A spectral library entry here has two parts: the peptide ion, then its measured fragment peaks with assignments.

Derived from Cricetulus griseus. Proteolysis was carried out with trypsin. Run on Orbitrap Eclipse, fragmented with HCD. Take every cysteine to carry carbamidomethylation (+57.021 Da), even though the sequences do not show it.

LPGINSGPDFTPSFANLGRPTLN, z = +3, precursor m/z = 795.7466
mz=167.082; RelativeIntensity=0.12; id=internal PS-H2O / mz=171.113; RelativeIntensity=0.08; id=internal GI / mz=171.149; RelativeIntensity=0.10 / mz=175.119; RelativeIntensity=0.18 / mz=181.097; RelativeIntensity=0.15; id=internal TP-H2O /
mz=181.624; RelativeIntensity=0.20 / mz=183.149; RelativeIntensity=0.10; id=a(2) / mz=185.092; RelativeIntensity=0.11; id=internal PS / mz=199.108; RelativeIntensity=0.18; id=internal TP / mz=244.093; RelativeIntensity=0.08 /
mz=268.166; RelativeIntensity=0.08; id=b(3) / mz=294.181; RelativeIntensity=0.31; id=internal PTL-H2O / mz=297.120; RelativeIntensity=0.11 / mz=312.192; RelativeIntensity=0.16; id=internal PTL / mz=314.150; RelativeIntensity=0.09 /
mz=372.193; RelativeIntensity=0.09 / mz=383.193; RelativeIntensity=0.11 / mz=394.173; RelativeIntensity=0.10 / mz=444.246; RelativeIntensity=0.22; id=y(4) / mz=513.340; RelativeIntensity=0.24 /
mz=517.241; RelativeIntensity=0.12; id=internal PSFAN / mz=550.275; RelativeIntensity=0.19 / mz=597.361; RelativeIntensity=0.11 / mz=600.348; RelativeIntensity=0.09; id=y(5) / mz=633.313; RelativeIntensity=0.11 /
mz=635.336; RelativeIntensity=0.14; id=y(12)-NH3++ / mz=640.345; RelativeIntensity=0.08; id=y(6)-NH3 / mz=643.847; RelativeIntensity=0.34; id=y(12)++ / mz=647.375; RelativeIntensity=0.17 / mz=657.369; RelativeIntensity=1.00; id=y(6) /
mz=688.870; RelativeIntensity=0.26 / mz=696.412; RelativeIntensity=0.69 / mz=698.445; RelativeIntensity=0.08 / mz=743.380; RelativeIntensity=0.28 / mz=770.452; RelativeIntensity=0.32; id=y(7) /
mz=799.376; RelativeIntensity=0.11 / mz=851.428; RelativeIntensity=0.32; id=b(9) / mz=864.934; RelativeIntensity=0.14; id=y(16)-H2O++ / mz=884.496; RelativeIntensity=0.51; id=y(8) / mz=895.444; RelativeIntensity=0.09 /
mz=898.440; RelativeIntensity=0.09 / mz=938.508; RelativeIntensity=0.08; id=y(9)-NH3 / mz=955.534; RelativeIntensity=0.33; id=y(9) / mz=971.495; RelativeIntensity=0.29; id=b(19)++ / mz=981.473; RelativeIntensity=0.09; id=b(10)-NH3 /
mz=998.497; RelativeIntensity=0.28; id=b(10) / mz=1061.513; RelativeIntensity=0.12 / mz=1076.989; RelativeIntensity=0.08 / mz=1080.631; RelativeIntensity=0.81 / mz=1081.528; RelativeIntensity=0.21; id=b(11)-H2O /
mz=1083.605; RelativeIntensity=0.15 / mz=1099.542; RelativeIntensity=0.59; id=b(11) / mz=1102.600; RelativeIntensity=0.12; id=y(10) / mz=1124.519; RelativeIntensity=0.11 / mz=1125.526; RelativeIntensity=0.13 /
mz=1147.543; RelativeIntensity=0.11 / mz=1150.635; RelativeIntensity=0.08 / mz=1162.042; RelativeIntensity=0.11 / mz=1189.638; RelativeIntensity=0.11; id=y(11) / mz=1265.616; RelativeIntensity=0.15; id=b(13)-H2O /
mz=1269.662; RelativeIntensity=0.15; id=y(12)-NH3 / mz=1283.629; RelativeIntensity=0.08; id=b(13) / mz=1286.686; RelativeIntensity=0.34; id=y(12) / mz=1391.813; RelativeIntensity=0.09
P(correct): 0.99